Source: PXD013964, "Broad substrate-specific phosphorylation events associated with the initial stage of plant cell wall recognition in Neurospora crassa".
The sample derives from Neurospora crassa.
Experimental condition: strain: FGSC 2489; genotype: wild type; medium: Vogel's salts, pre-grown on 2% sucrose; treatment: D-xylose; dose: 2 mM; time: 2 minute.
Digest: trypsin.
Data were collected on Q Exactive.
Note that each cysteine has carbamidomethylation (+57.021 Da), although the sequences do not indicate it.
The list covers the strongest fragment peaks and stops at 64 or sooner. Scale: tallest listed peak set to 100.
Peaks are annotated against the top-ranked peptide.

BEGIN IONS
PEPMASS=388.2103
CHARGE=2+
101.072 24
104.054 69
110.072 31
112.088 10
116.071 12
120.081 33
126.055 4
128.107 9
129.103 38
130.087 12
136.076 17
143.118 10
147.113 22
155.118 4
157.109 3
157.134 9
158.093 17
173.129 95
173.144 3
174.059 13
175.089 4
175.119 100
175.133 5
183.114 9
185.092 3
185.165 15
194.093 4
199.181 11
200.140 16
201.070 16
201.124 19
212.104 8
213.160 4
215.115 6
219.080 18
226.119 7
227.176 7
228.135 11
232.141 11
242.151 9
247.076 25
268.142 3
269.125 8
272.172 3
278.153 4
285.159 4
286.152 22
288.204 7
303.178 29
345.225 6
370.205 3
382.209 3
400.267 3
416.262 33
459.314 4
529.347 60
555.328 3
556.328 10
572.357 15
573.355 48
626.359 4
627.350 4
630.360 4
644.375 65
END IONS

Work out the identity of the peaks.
{"175.119": "y1 +R", "345.225": "y3 +VA", "529.347": "y5 +AL", "644.375": "y6 +D", "247.076": "b2 +MD", "157.109": "y1-H2O", "158.093": "y1-NH3", "626.359": "y6-H2O", "627.350": "y6-NH3", "219.080": "a2", "104.054": "Imm-M", "112.088": "Imm-R-NH3"}

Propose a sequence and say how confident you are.
MDALVAR
Posterior probability: 90%